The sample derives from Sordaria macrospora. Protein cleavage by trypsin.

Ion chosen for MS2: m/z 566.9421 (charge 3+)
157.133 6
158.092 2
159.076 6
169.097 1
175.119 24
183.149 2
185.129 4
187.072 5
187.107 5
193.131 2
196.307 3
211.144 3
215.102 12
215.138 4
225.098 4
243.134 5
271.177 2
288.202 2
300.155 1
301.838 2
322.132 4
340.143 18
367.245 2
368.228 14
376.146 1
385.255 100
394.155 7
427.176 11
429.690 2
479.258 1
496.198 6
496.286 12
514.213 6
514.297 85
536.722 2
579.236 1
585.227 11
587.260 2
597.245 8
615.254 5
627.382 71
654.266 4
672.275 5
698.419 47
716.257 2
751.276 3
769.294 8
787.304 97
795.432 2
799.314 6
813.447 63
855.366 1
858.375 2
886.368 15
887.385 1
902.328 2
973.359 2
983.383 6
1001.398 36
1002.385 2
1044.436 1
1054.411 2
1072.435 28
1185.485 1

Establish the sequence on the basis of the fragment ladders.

Precursor m/z = 566.9421, charge = 3+, neutral mass = 1697.804 Da.

y series, read from the C-terminus, beginning at water plus a proton (19.018):
y1 175.119: +156.101 = R
y2 288.202: +113.083 = L/I
y3 385.255: +97.053 = P
y4 514.297: +129.042 = E
y5 627.382: +113.085 = L/I
y6 698.419: +71.037 = A
y7 813.447: +115.028 = D
Remainder from the last y ion to MH+: 885.36 = unidentified residues

The b ladder begins at 1.007 (a proton) and is read from the N-terminus:
b(n) 340.143: +339.136 = unidentified residues
b(n) 427.176: +87.033 = S
b(n) 615.254: +188.078 = a gap that could be G + M, or S + T
b(n) 672.275: +57.021 = G
b(n) 787.304: +115.029 = D
b(n) 886.368: +99.064 = V
b(n) 1001.398: +115.030 = D
b(n) 1072.435: +71.037 = A

Combined: <339.136>S<188.078>GDVDALEPLR. These steps give only the mass of each gap. Any L could be I.

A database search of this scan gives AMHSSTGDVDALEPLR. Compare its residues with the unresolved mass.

339.136 = AMH (calculated 339.137)
188.078 = ST (calculated 188.080)
Total: 1697.804 Da calculated, 1697.804 Da from the precursor.

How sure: 99%
Ion assignments:
175.12,y1
288.20,y2
385.26,y3
193.13,y3(2+)
514.30,y4
627.38,y5
698.42,y6
813.45,y7
340.14,b3
427.18,b4
615.25,b6
672.28,b7
787.30,b8
394.16,b8(2+)
886.37,b9
1001.40,b10
1072.44,b11
536.72,b11(2+)
158.09,y1-NH3
271.18,y2-NH3
367.25,y3-H2O
368.23,y3-NH3
496.29,y4-H2O
795.43,y7-H2O
322.13,b3-H2O
496.20,b5-H2O
597.25,b6-H2O
654.27,b7-H2O
769.29,b8-H2O
983.38,b10-H2O
587.26,a6
858.38,a9
1044.44,a11
157.13,int. AL-CO
159.08,int. TG
183.15,int. PL-CO
185.13,int. AL
187.07,int. DA
187.11,int. DV-CO
211.14,int. PL
215.10,int. DV
215.14,int. LE-CO
225.10,int. HS
243.13,int. LE
300.16,int. DAL